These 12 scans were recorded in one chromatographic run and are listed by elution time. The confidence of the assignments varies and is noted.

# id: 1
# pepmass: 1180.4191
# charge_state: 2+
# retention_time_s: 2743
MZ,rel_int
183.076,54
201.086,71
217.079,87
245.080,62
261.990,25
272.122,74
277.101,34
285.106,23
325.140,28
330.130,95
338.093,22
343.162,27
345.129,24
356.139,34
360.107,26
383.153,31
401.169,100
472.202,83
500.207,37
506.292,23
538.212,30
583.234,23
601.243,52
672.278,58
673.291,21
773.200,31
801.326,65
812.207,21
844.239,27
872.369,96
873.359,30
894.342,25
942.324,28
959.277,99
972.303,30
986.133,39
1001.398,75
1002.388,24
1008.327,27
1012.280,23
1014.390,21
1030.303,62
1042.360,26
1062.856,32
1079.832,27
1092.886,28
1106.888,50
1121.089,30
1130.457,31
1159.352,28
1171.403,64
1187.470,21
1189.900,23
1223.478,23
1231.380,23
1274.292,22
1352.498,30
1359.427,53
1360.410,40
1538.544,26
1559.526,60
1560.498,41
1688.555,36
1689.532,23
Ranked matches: {"AEEAAEAEAEEAEADADEDDEE + a sodium ion in place of a proton (+21.982 Da) (site open)": 0.90}
Measured neutral mass: 2358.824 Da
Fragment annotation:
401.169 → b4
959.277 → y8
872.369 → b9
330.130 → b3
472.202 → b5
1001.398 → b10
272.122 → EAA internal
201.086 → b2
801.326 → b8
1171.403 → precursor-H2O²⁺
1030.303 → y9
1559.526 → y14
672.278 → b7
183.076 → b2-H2O
1359.427 → y12
601.243 → b6
1688.555 → y15
277.101 → y2
1130.457 → b11
383.153 → b4-H2O
773.200 → y6
1159.352 → y10
343.162 → AAEA internal
844.239 → y7
583.234 → b6-H2O
1012.280 → y9-H2O

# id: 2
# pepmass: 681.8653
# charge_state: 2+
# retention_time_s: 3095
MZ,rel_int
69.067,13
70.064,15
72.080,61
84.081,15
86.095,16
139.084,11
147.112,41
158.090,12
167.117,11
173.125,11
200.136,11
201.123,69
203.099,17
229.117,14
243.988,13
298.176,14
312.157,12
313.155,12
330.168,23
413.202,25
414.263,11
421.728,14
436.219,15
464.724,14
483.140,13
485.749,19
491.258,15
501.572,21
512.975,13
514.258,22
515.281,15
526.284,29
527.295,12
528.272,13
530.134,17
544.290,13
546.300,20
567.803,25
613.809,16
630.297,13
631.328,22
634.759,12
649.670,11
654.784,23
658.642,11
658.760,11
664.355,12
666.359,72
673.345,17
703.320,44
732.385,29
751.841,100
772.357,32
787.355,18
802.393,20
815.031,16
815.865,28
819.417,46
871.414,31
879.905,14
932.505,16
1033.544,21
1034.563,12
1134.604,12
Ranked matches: {"DITTLSGDELK(+43.01)K": 0.85}
Monoisotopic mass: 1361.7038 Da
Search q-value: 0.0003
Measured neutral mass: 1361.716 Da
Fragment annotation:
201.123 → a2
819.417 → y7
147.112 → y1
526.284 → b5-H2O
732.385 → y6
413.202 → b4-H2O
567.803 → y10²⁺
330.168 → b3
631.328 → b6
1033.544 → y9
802.393 → y7-NH3
673.345 → precursor-NH3²⁺
932.505 → y8
86.095 → L/I immonium
84.081 → K-NH3 immonium
229.117 → b2
544.290 → b5
312.157 → b3-H2O
1134.604 → y10

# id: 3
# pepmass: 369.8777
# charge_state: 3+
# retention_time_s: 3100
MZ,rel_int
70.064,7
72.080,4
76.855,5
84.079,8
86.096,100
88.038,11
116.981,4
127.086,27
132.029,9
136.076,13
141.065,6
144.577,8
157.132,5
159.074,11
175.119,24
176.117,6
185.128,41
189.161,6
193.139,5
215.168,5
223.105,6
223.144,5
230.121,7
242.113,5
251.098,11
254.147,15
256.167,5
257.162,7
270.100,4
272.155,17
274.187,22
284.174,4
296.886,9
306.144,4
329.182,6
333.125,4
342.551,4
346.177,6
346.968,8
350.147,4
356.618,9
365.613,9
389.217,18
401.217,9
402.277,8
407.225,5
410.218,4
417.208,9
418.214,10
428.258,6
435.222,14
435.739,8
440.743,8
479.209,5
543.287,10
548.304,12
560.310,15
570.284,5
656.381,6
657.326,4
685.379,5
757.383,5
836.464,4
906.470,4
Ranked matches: {"LASYLDK(+43.01)VR": 0.90}
Monoisotopic mass: 1106.6084 Da
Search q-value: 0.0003
Measured neutral mass: 1106.611 Da
Fragment annotation:
86.096 → L/I immonium
185.128 → b2
175.119 → y1
274.187 → y2
272.155 → b3
254.147 → b3-H2O
560.310 → y4
435.222 → b4
136.076 → Y immonium
548.304 → b5
88.038 → D immonium
543.287 → y4-NH3
417.208 → b4-H2O
257.162 → y2-NH3
656.381 → y5-NH3
428.258 → y3-NH3
157.132 → a2
407.225 → a4
223.144 → y3²⁺
479.209 → SYLD internal
410.218 → y6-NH3²⁺
836.464 → y6
906.470 → y7-NH3
72.080 → V immonium

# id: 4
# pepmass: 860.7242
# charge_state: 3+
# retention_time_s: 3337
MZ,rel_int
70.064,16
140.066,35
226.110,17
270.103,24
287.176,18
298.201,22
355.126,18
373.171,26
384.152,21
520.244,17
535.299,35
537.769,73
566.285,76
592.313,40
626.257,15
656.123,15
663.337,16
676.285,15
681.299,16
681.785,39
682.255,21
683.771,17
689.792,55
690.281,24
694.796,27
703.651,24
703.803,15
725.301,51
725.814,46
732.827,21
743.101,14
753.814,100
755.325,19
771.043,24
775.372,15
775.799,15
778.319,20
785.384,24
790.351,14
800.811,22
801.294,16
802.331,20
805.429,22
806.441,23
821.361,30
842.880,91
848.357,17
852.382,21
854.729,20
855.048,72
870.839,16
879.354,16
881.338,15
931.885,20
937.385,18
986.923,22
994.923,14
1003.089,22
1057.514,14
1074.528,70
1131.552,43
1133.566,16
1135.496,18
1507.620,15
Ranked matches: {"(+43.01)-TVEMHHEEVDQAGPGDNVGFNVR": 0.35}
Measured neutral mass: 2579.151 Da
Fragment annotation:
753.814 → b13²⁺
566.285 → y11²⁺
537.769 → y10²⁺
855.048 → precursor-NH3³⁺
1074.528 → y10
689.792 → b11²⁺
725.301 → b12²⁺
1131.552 → y11
592.313 → y5
535.299 → y4
373.171 → b3
805.429 → y7
384.152 → PGDN internal
802.331 → b14²⁺
854.729 → precursor-H2O³⁺
778.319 → b6
1135.496 → b9
70.064 → P immonium
879.354 → b16-H2O²⁺
1057.514 → y10-NH3
994.923 → b18²⁺

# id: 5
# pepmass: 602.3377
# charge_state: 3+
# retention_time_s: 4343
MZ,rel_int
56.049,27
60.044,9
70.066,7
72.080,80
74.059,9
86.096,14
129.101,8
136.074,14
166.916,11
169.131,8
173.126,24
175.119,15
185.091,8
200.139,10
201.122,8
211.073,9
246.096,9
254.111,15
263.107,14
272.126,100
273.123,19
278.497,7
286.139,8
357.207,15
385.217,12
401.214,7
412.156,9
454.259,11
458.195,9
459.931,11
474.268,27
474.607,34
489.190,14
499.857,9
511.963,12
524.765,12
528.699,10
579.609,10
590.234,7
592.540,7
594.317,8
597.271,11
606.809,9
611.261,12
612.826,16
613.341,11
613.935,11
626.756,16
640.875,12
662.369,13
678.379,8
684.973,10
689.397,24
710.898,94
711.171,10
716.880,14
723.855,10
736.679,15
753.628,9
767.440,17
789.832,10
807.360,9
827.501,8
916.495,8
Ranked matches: {"GDVLPVGGVTHKIEAAAK(+43.01)": 0.25, "GDVLPVGGVTHK(+43.01)IEAAAK": 0.10}
Measured neutral mass: 1803.991 Da
Fragment annotation (top candidate):
272.126 → b3
710.898 → y14²⁺
72.080 → V immonium
767.440 → y15²⁺
254.111 → b3-H2O
86.096 → L/I immonium
662.369 → y13²⁺
385.217 → y4-H2O
511.963 → y15³⁺
74.059 → T immonium
70.066 → P immonium

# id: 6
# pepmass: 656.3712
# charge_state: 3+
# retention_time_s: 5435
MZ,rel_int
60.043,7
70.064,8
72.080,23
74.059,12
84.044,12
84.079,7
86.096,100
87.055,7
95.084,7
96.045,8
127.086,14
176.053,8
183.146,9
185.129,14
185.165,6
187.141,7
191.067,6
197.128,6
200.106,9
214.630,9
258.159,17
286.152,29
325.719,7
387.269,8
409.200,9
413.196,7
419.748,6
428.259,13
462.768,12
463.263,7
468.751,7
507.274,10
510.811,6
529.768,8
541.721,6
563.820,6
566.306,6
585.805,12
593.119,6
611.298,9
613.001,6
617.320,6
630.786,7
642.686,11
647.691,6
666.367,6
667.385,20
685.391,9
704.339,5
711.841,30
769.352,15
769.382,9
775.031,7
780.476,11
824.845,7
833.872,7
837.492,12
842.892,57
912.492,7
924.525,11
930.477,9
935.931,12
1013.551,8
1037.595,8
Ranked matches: {"LPIQDVYTISGIGT(-18.01)VPVGR": 0.20, "IPIQDVYTISGIGT(-18.01)VPVGR": 0.20}
Measured neutral mass: 1966.092 Da
Fragment annotation (top candidate):
86.096 → L/I immonium
72.080 → V immonium
667.385 → y7
428.259 → y4
84.044 → Q-NH3 immonium
837.492 → y9
462.768 → y10²⁺
74.059 → T immonium
924.525 → y10
780.476 → y8
930.477 → b8
183.146 → a2
1037.595 → y11
70.064 → P immonium
60.043 → S immonium
912.492 → b8-H2O

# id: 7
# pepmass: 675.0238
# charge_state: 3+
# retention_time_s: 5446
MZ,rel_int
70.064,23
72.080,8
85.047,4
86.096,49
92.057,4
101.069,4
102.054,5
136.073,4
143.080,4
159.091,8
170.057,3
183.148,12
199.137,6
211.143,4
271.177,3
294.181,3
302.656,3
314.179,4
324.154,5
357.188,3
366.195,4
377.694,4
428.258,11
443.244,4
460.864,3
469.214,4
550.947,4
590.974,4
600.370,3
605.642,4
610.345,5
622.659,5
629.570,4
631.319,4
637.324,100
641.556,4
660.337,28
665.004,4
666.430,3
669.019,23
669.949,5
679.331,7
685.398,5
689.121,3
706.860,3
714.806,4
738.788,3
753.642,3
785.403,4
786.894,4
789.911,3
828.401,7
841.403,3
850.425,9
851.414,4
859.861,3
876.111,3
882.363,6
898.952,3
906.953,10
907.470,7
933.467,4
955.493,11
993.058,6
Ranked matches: not identified
Measured neutral mass: 2022.050 Da

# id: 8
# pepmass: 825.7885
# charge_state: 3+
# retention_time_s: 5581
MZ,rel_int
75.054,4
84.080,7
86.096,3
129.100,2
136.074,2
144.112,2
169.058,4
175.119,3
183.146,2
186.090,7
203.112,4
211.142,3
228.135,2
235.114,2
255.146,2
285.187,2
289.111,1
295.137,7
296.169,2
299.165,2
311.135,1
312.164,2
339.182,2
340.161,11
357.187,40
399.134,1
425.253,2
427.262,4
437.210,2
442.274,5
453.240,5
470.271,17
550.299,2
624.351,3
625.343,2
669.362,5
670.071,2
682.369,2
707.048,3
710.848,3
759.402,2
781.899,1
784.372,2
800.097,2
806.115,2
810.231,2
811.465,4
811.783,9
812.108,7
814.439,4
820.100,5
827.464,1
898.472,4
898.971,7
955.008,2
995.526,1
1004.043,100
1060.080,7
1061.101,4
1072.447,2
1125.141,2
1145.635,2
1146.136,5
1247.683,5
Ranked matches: {"GQK(+43.01)LPIFSGSGLPHNDLALQIAR": 0.40}
Measured neutral mass: 2474.344 Da
Fragment annotation:
357.187 → b3
470.271 → b4
340.161 → b3-NH3
186.090 → b2
1060.080 → y20²⁺
898.971 → y17²⁺+i
820.100 → precursor-NH3³⁺
453.240 → b4-NH3
1146.136 → y21²⁺+i
1247.683 → y11
442.274 → a4
898.472 → y17²⁺
169.058 → b2-NH3
624.351 → y11²⁺
175.119 → y1
86.096 → L/I immonium
955.008 → y18²⁺
1145.635 → y21²⁺
550.299 → b5-NH3
339.182 → b3-H2O
827.464 → b7

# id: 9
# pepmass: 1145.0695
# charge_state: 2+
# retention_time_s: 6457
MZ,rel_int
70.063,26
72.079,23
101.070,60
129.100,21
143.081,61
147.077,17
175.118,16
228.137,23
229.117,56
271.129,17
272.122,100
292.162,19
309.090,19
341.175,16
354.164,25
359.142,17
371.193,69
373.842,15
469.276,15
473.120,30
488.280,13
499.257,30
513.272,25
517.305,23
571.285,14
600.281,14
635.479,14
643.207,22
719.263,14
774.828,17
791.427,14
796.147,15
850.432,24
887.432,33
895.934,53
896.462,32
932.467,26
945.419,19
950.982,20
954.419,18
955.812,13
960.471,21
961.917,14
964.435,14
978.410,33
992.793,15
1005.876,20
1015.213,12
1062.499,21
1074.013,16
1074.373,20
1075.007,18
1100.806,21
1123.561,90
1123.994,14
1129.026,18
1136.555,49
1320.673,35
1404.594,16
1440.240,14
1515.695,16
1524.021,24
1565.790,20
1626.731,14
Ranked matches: {"(+43.01)-VEVQPEMIGHYLGEFQLTR": 0.40}
Measured neutral mass: 2288.124 Da
Fragment annotation:
272.122 → b2
371.193 → b3
143.081 → b1
101.070 → Q immonium
895.934 → y15²⁺
1136.555 → precursor-NH3²⁺
1320.673 → y11
887.432 → y15-NH3²⁺
499.257 → b4
70.063 → P immonium
850.432 → y7
72.079 → V immonium
517.305 → y4
950.982 → y16-H2O²⁺
175.118 → y1
1074.013 → y18²⁺

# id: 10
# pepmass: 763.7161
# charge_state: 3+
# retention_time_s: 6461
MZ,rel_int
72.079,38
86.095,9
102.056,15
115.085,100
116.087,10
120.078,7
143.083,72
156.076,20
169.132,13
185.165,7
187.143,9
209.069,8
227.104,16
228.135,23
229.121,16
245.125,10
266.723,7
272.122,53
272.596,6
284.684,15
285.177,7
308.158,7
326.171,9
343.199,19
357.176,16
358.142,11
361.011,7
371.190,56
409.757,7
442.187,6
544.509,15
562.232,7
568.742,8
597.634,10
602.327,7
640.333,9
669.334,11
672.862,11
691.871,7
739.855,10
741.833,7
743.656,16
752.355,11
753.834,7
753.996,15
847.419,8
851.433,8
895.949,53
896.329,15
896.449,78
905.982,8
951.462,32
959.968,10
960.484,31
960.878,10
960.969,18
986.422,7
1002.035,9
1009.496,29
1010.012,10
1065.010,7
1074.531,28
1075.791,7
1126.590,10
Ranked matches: {"(+43.01)-VEVQPEMIGHYLGEFQLTR": 0.30}
Measured neutral mass: 2288.126 Da
Fragment annotation:
115.085 → a1
896.449 → y15²⁺+i
143.083 → b1
371.190 → b3
895.949 → y15²⁺
272.122 → b2
72.079 → V immonium
951.462 → b8-H2O
1009.496 → y17²⁺
228.135 → VQ internal
343.199 → a3
357.176 → EVQ internal
358.142 → PEM internal
959.968 → y16²⁺
1126.590 → y9
739.855 → b13-H2O²⁺
86.095 → L/I immonium
847.419 → y14²⁺
1065.010 → y18-H2O²⁺
120.078 → F immonium

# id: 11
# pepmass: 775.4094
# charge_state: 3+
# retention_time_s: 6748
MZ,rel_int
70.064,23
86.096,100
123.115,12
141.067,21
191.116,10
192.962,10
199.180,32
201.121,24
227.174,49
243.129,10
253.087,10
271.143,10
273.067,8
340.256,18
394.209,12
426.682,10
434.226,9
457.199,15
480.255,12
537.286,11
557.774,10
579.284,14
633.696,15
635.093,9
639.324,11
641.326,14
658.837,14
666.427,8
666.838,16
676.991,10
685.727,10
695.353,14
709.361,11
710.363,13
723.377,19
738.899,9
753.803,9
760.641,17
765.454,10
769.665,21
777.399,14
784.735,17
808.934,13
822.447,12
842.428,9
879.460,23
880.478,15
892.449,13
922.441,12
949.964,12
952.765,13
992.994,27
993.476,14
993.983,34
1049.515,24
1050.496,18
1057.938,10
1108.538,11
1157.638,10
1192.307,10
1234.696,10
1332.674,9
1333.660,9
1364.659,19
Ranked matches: {"LLLSNTEEPAELLGLATTFNR and a sodium ion in place of a proton (+21.982 Da), position not fixed by the fragments": 0.90}
Measured neutral mass: 2323.206 Da
Fragment annotation:
86.096 → L/I immonium
227.174 → b2
199.180 → a2
992.994 → y18²⁺
1049.515 → y19²⁺
70.064 → P immonium
879.460 → y8
340.256 → b3
777.399 → y14²⁺
892.449 → y16²⁺
922.441 → b8
822.447 → y7
709.361 → y6
537.286 → y4
1234.696 → y11
1332.674 → b12

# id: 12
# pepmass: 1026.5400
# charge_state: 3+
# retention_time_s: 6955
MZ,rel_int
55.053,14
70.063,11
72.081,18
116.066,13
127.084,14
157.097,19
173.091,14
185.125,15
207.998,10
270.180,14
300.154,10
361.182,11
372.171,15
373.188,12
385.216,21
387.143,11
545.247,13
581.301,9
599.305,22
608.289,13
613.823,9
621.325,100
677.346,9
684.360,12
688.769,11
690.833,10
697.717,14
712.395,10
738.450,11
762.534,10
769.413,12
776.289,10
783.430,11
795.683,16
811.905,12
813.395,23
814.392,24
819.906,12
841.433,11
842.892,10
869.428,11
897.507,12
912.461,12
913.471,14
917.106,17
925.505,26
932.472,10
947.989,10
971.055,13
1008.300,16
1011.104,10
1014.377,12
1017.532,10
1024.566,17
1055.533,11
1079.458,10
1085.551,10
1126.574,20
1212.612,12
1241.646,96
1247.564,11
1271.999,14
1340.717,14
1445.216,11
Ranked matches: {"AIEDAVDVVAAAIDK(+43.01)GGVVPGAGATEIAIADR": 0.30}
Measured neutral mass: 3076.598 Da
Fragment annotation:
621.325 → y13²⁺
1241.646 → y13
814.392 → b8+i
813.395 → b8
599.305 → b6
385.216 → y7-H2O²⁺
1126.574 → y12-H2O
72.081 → V immonium
185.125 → b2
1340.717 → y14
913.471 → b9+i
270.180 → VVA internal
769.413 → y7-H2O
912.461 → b9
819.906 → b17²⁺
70.063 → P immonium
361.182 → y3
300.154 → AID internal
581.301 → b6-H2O

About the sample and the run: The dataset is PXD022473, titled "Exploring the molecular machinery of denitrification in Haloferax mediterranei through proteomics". The biological source of the sample is Haloferax mediterranei ATCC 33500. The study characterises the membrane proteome of the haloarchaeon Haloferax mediterranei grown anaerobically with nitrate (denitrifying conditions). Membranes were solubilised with Triton X-100 into micelles, which were enriched for denitrification enzymes by two anion-exchange chromatography steps, and the crude extract and eluates were analysed by LC-MS/MS. Conditions of this sample: strain: R-4 (ATCC 33500); material: membrane fraction (detergent micelles); genotype: wild type; treatment: anaerobic with 50 mM nitrate (denitrifying); time: 6 days anaerobic incubation; medium: 20% salt water with 0.5% yeast extract; extract: Triton X-100 solubilised membrane proteins; method: reversed-phase peptide LC, positive ESI QTOF, Auto MS/MS. Digestion enzyme: trypsin. Peptides were fragmented with CID.